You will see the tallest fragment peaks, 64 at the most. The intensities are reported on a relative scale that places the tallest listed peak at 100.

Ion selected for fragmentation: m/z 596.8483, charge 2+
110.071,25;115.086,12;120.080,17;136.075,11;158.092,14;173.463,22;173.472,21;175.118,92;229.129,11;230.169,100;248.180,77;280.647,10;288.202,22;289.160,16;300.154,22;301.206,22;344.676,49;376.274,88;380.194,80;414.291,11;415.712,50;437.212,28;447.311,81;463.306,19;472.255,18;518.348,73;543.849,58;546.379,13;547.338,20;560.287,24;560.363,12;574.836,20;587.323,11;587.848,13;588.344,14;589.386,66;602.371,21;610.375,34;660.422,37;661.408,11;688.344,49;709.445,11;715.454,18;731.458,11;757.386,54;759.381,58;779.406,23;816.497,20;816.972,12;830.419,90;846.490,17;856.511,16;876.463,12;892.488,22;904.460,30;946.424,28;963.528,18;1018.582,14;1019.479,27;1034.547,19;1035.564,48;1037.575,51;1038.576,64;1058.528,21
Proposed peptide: [TMT6plex]-AISTITMAR [strong, 90%]
Molecular formula: C48[13C]4H94N13[15N]O15S | Error: -2.3 ppm | Intensity explained: 18% | Cleavages seen: 6 of 8 | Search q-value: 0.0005 | Measured neutral mass: 1191.682 Da
Annotated peaks:
175.118 → y1
779.406 → y7
892.488 → y8
301.206 → b1
414.291 → b2
602.371 → b4
715.454 → b5
816.497 → b6
1018.582 → b8
158.092 → y1-NH3
229.129 → y2-NH3
587.848 → parent-H2O^2
230.169 → whole tag
Probable second peptide in the scan: [TMT6plex]-SDQQAALDAAAAAK[TMT6plex] [z=3] - y1 376.274, y2 447.311, y3 518.348, b3 560.287, y4 589.386, y5 660.422, b4 688.344, y6 731.458, b5 759.381, b6 830.419, y7 846.490, b8 1058.528

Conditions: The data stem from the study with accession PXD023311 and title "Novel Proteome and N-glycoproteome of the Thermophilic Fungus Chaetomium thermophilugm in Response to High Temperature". Origin (species): Thermochaetoides thermophila. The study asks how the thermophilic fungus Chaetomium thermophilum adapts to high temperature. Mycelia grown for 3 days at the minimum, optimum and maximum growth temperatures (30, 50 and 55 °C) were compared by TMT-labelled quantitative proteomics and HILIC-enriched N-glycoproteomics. Sample details: strain: CGMCC 3.17990; material: mycelium; medium: CCM medium; time: 3 days growth; temperature: 30, 50 and 55 °C mixed in one TMT set; fraction: 11. The protease used was trypsin. Fragment spectra were generated by HCD and measured on Q Exactive Plus.